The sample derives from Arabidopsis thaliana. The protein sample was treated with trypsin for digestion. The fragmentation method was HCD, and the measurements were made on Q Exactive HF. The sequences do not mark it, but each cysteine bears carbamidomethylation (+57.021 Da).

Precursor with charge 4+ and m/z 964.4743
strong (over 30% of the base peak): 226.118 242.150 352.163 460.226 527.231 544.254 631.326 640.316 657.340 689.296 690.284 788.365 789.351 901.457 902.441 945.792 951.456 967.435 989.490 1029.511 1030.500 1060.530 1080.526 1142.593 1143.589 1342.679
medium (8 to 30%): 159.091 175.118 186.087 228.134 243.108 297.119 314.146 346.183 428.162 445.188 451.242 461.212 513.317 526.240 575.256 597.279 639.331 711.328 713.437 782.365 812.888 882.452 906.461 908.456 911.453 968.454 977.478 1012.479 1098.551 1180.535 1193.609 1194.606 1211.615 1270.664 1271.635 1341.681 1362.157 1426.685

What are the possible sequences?
QNAMVLPQWNANANAILYVTDGEAQIQIVNDNGNR
Certainty: 90%

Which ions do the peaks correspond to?
W immonium = 159.091, y1 = 175.118, int. NA = 186.087, int. PQ = 226.118, int. QI = 242.150, b2 = 243.108, b3-NH3 = 297.119, b3 = 314.146, y3 = 346.183, b4-NH3 = 428.162, b4 = 445.188, y4 = 460.226, b5-H2O = 526.240, b5-NH3 = 527.231, b5 = 544.254, y5 = 575.256, int. PQWNA = 597.279, b6-H2O = 639.331, b6-NH3 = 640.316, b6 = 657.340, y6 = 689.296, y7 = 788.365, y15-H2O++ = 812.888, b8 = 882.452, y8 = 901.457, y9-NH3 = 1012.479, y9 = 1029.511, y10 = 1142.593, y21-NH3++ = 1143.589, y11 = 1270.664, y12 = 1341.681, y12 isotope = 1342.679